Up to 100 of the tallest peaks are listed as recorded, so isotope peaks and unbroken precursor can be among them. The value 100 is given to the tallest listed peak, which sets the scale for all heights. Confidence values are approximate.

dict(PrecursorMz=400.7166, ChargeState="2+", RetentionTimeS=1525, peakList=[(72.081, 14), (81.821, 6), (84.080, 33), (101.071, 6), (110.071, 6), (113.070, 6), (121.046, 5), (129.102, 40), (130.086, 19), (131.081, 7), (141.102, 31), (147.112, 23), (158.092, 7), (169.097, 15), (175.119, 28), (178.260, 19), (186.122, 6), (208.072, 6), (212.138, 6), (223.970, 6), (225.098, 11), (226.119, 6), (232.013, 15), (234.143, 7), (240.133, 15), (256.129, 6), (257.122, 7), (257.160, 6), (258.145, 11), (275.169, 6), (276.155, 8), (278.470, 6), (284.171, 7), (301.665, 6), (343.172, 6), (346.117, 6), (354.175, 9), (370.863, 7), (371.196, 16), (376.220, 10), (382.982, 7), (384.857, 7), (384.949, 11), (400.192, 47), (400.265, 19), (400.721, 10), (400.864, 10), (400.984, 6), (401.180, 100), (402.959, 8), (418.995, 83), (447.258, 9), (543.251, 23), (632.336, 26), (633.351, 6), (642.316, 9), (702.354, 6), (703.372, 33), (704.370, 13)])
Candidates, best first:
1) PAGQATQK - 0.99
Mods: none | Molecular formula: C33H57N11O12 | Calculated mass: 799.4188 Da | Error: -0.2 ppm | Matched intensity: 34% | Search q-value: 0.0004 | Measured neutral mass: 799.419 Da | Order taken from the database: none
Peaks accounted for:
- y(1), 147.112
- y(2), 275.169
- y(3), 376.220
- y(4), 447.258
- y(6), 632.336
- y(7), 703.372
- b(2), 169.097
- b(3), 226.119
- b(4), 354.175
- y(1)-H2O, 129.102
- y(1)-NH3, 130.086
- y(2)-H2O, 257.160
- y(2)-NH3, 258.145
- a(2), 141.102
- internal AGQ, 257.122
- imm K-NH3, 84.080
- imm Q, 101.071
- y(7)+i, 704.370

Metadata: Sample conditions: organism: Saccharomyces cerevisiae. The enzyme used for digestion was trypsin. Dissociation method: HCD.